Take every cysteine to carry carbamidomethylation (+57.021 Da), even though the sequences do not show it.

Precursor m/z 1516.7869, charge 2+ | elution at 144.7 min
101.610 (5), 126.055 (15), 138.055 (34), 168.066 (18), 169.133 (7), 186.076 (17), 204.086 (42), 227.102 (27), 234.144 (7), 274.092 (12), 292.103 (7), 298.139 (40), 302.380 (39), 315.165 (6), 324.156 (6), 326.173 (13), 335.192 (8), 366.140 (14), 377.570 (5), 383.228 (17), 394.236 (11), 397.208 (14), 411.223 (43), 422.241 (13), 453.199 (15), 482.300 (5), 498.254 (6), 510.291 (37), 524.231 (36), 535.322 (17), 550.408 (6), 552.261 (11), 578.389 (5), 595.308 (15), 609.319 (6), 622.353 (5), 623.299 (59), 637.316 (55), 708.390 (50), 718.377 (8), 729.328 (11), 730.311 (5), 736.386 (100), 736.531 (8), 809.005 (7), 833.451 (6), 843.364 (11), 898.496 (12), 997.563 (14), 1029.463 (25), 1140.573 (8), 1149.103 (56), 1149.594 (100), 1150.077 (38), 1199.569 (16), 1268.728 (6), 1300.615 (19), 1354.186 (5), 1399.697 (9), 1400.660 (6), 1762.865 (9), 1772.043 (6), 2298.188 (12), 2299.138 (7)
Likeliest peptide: VPEPEAIPPNILSYLVTGISVNCAYTSK
Estimated confidence: confident
Other contenders: none found
Molecular formula: C137H218N32O43S | Mass error: +0.5 ppm | Explained intensity: 66% | Bonds covered: 15 of 27 | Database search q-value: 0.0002 | Observed mass: 3031.559 Da | Stretches of unproven order: V1-E3, P4-E5, P9-L12, S13-L15, G18-I19, S20-V21, C23-A24, S27-K28
Peak annotations: 169.133 = a2+ | 234.144 = y2+ | 298.139 = internal PEA | 324.156 = internal PEP | 326.173 = b3+ | 335.192 = y3+ | 411.223 = internal PEAI | 422.241 = internal IPPN | 453.199 = internal PEPE | 498.254 = y4+ | 524.231 = internal PEPEA | 535.322 = internal PPNIL | 552.261 = b5+ | 595.308 = a6+ | 622.353 = internal PPNILS | 623.299 = b6+ | 637.316 = internal PEPEAI | 708.390 = a7+ | 718.377 = b7-H2O+ | 729.328 = y6+ | 736.386 = b7+ | 833.451 = b8+ | 843.364 = y7+ | 1029.463 = y9+ | 1140.573 = b11-NH3+ | 1149.103 = y21++ | 1149.594 = y21++ 13C | 1150.077 = y21++ 13C2 | 1199.569 = y11+ | 1300.615 = y12+ | 1354.186 = y25++ | 1399.697 = y13+ | 1762.865 = y16+

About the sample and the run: Species in the dataset: Mus musculus and Rattus norvegicus. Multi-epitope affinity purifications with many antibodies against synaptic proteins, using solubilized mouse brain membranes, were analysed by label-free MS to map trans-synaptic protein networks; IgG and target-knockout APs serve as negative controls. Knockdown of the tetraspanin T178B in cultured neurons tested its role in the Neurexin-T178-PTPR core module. Conditions of this sample: material: brain membrane fraction; treatment: none (input membranes); method: Q Exactive HF-X, HCD top25. The digestion used trypsin. Peptides were fragmented with HCD.